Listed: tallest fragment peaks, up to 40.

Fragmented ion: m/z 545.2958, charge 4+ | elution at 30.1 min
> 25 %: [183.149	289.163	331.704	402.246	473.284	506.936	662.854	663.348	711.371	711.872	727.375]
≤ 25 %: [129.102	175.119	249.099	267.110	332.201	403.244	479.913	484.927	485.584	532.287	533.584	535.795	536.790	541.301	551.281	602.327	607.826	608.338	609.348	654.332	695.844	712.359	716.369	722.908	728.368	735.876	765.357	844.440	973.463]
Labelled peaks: {"175.12": "y(1)", "289.16": "y(2)", "402.25": "y(3)", "473.28": "y(4)", "602.33": "y(5)", "716.37": "y(6)", "844.44": "y(7)", "973.46": "y(8)", "551.28": "y(9)^2", "607.83": "y(10)^2", "735.88": "y(12)^2", "267.11": "b(2)", "662.85": "y(11)-18^2", "663.35": "y(11)-17^2", "727.38": "y(12)-17^2", "249.10": "b(2)-18", "722.91": "b(12)-18^2"}
Assignment: EHKTLVQQLKEQNEALNR - 99%
Mods: none | Molecular formula: C92H156N30O31 | Theoretical neutral mass: 2177.1553 Da | Share of listed intensity explained: 50% | Bonds covered: 12 of 17 | Protein: FYVE and coiled-coil domain-containing protein 1 (FYCO1, Q9BQS8) | Protein's organism: Homo sapiens | Precursor neutral mass: 2177.154 Da | Order taken from the database: E1-H2, K3-V6

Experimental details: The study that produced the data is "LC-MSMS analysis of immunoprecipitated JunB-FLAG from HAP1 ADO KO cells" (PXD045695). Species sampled: Homo sapiens. Conditions of this sample: strain: HAP1; material: cells; genotype: ADO knockout, transfected with JUNB-FLAG plasmid; health: chronic myelogenous leukemia derived cell line; treatment: non-targeting control siRNA; dose: 25 nM siRNA; medium: IMDM; extract: JUNB-FLAG immunoprecipitation (Flag-Trap), Arg-C digest. MS2 spectra: HCD, acquired on Orbitrap Eclipse.